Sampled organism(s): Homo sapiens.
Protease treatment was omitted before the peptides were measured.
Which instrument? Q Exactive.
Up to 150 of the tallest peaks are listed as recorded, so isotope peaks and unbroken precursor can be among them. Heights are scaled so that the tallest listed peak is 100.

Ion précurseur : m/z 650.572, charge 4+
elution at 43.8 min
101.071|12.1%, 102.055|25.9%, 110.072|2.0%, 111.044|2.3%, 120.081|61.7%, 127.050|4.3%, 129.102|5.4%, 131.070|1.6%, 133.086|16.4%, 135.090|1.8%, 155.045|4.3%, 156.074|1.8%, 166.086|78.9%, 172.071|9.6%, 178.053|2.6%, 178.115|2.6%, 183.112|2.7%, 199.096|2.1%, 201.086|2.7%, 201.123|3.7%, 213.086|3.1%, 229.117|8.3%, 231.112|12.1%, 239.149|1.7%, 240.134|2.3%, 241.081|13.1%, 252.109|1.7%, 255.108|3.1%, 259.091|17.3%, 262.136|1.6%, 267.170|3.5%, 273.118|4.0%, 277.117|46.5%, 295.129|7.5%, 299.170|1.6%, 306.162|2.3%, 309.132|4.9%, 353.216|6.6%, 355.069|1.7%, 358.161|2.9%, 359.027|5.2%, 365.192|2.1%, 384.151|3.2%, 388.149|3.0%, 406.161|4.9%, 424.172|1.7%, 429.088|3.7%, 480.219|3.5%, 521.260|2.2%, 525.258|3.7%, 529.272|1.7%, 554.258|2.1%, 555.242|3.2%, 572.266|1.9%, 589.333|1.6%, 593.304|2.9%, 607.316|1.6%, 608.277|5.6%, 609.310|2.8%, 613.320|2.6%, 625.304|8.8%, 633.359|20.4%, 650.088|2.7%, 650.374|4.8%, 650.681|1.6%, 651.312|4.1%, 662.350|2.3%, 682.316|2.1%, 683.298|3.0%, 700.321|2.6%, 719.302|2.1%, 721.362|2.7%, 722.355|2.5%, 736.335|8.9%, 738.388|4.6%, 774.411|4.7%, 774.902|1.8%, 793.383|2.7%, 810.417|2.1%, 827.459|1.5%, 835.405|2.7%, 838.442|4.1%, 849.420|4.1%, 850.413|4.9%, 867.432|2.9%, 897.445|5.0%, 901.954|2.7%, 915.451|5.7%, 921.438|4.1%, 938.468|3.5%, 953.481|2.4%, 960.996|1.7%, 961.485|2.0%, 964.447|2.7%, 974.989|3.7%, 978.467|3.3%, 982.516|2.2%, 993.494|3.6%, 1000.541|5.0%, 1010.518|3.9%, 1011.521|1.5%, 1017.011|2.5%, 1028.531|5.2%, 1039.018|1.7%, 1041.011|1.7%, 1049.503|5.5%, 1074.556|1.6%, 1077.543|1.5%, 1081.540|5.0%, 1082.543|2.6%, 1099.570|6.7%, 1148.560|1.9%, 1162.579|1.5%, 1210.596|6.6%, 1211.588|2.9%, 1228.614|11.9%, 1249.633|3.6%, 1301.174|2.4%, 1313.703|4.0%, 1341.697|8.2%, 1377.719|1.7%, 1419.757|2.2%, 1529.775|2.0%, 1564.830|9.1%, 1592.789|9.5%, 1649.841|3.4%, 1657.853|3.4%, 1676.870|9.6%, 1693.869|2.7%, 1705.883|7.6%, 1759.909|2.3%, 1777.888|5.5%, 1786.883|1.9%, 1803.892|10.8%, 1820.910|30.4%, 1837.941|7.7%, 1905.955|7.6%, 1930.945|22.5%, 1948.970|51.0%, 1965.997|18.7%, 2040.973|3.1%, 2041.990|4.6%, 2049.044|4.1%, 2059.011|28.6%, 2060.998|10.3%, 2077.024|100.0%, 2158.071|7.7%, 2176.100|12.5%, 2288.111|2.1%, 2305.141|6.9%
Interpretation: GNTEGLQKSLAELGGHLDQQVEEF, firm
Modifications: none
Elemental formula: C111H175N31O41
Explained intensity: 65%
Cleavages seen: 17 of 23
From protein: Apolipoprotein A-IV (APOA4, P06727)
Taxon: Homo sapiens
Order not fixed by the main ion series: G1-N2, E4-L6, K8-S9, G14-H16
Peak annotations:
  2077.024 b20
  166.086 y1
  120.081 imm. F
  1948.970 b19
  277.117 y2-H2O
  1820.910 b18
  2059.011 b20-H2O
  102.055 imm. E
  1930.945 b19-H2O
  259.091 internal EE
  241.081 internal EE-H2O
  2176.100 b21
  101.071 imm. Q
  1228.614 b12
  1803.892 b18-NH3
  172.071 b2
  1592.789 b16
  229.117 internal LD
  1341.697 b13
  2158.071 b21-H2O
  1705.883 b17
  295.129 y2
  2305.141 b22
  1099.570 b11
  1210.596 b12-H2O
  915.451 b9
  1028.531 b10
  897.445 b9-H2O
  1000.541 a10
  406.161 y3-H2O
  155.045 b2-NH3
  1313.703 a13
  273.118 b3
  1010.518 b10-H2O
  974.989 b19^2
  201.123 internal SL
  555.242 b6-NH3
  384.151 b4-H2O
  255.108 b3-H2O
  683.298 b7-NH3
  358.161 internal VEE
  183.112 internal SL-H2O
  201.086 internal AE
  901.954 b18-H2O^2
  700.321 b7
  662.350 b13-H2O^2
  682.316 b7-H2O
  365.192 internal LGGH
  2288.111 b22-NH3
  554.258 b6-H2O
  110.072 imm. H
  572.266 b6
  424.172 y3
  252.109 internal GGH
  1039.018 b20^2
  299.170 internal GLQ
  1011.521 b10-H2O 13C